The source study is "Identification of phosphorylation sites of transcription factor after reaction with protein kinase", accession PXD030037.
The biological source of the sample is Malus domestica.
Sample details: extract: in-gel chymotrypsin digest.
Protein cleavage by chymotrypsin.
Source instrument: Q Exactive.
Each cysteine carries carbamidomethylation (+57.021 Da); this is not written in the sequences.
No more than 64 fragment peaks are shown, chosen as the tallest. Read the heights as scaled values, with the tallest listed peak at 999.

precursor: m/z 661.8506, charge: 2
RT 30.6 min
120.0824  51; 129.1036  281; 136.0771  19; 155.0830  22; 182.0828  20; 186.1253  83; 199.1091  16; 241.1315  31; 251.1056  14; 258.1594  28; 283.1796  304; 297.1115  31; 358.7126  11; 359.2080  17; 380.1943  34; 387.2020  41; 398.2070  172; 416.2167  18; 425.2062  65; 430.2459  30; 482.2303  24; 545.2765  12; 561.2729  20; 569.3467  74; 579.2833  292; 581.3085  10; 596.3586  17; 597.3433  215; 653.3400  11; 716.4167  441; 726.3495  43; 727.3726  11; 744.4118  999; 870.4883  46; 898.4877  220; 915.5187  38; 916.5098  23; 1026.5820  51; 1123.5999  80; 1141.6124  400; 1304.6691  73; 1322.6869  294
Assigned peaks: immonium F at 120.0824, immonium Y at 136.0771, PG internal at 155.0830, y1 at 182.0828, GK internal at 186.1253, b2-NH3 at 241.1315, b2 at 258.1594, PGK internal at 283.1796, y2 at 297.1115, a3 at 359.2080, b3 at 387.2020, PGKD internal at 398.2070, y3 at 425.2062, FPGK internal at 430.2459, y4 at 482.2303, y5-H2O at 561.2729, a5 at 569.3467, y5 at 579.2833, b5 at 597.3433, precursor-NH3(2+) at 653.3400, a6 at 716.4167, y6 at 726.3495, b6 at 744.4118, a8 at 870.4883, b8 at 898.4877, b9 at 1026.5820, b10-H2O at 1123.5999, b10 at 1141.6124, precursor at 1322.6869
Candidate peptides:
  TREPLFPGKDY (prob. 99%)
Elemental formula: C61H91N15O18; Error: +15.1 ppm; Explained intensity: 88%; Bonds covered: 8 of 10; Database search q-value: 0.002; Neutral mass: 1321.687 Da; Specificity: one end was not made by the enzyme; Order not fixed by the main ion series: T1-R2, P4-L5